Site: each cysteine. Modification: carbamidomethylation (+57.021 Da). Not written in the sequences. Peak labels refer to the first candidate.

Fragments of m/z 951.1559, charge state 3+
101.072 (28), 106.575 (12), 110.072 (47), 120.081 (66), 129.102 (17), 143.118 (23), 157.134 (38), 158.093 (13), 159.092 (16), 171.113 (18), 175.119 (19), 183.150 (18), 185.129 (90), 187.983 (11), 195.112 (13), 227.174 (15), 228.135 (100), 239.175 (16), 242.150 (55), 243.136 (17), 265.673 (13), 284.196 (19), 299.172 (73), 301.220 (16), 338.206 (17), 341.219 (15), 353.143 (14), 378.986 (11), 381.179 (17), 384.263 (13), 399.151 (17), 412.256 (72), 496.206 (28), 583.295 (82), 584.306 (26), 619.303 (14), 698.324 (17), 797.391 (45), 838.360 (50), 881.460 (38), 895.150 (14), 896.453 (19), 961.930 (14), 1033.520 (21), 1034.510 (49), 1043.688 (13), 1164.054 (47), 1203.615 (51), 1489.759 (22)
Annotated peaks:
101.072	imm. Q
110.072	imm. H
120.081	imm. F
143.118	internal AV-CO
157.134	a2
158.093	y1-NH3
159.092	imm. W
171.113	internal AV
175.119	y1
185.129	b2
195.112	internal PP
228.135	internal VQ
242.150	internal QL
284.196	b3
299.172	internal AVQ
341.219	internal VQL
399.151	internal PGED
412.256	b4
496.206	internal PPGED
583.295	y4
698.324	y5
797.391	y6
896.453	y7
1033.520	y8
1164.054	y20^2+
1203.615	y10
Putative peptide: LAVQLPPGEDLN[Deamidated]DWVAVHVVDFFNR, probability 75%; LAVQLPPGEDLNDWVAVHVVDFFNR as its M+1 isotope, probability 10%
A deamidated peptide is hard to tell from a heavier isotope of the unmodified one.
Protein match: MOB kinase activator 3A (MOB3A, Q96BX8)

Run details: The sample was sourced from Homo sapiens. The sample: strain: HUVEC (primary human umbilical vein endothelial cells); material: endothelial cells; treatment: interleukin 1-beta; extract: cytoplasmic fraction; method: Q Exactive, data-dependent acquisition, label-free. Digested with trypsin. The fragmentation method was HCD.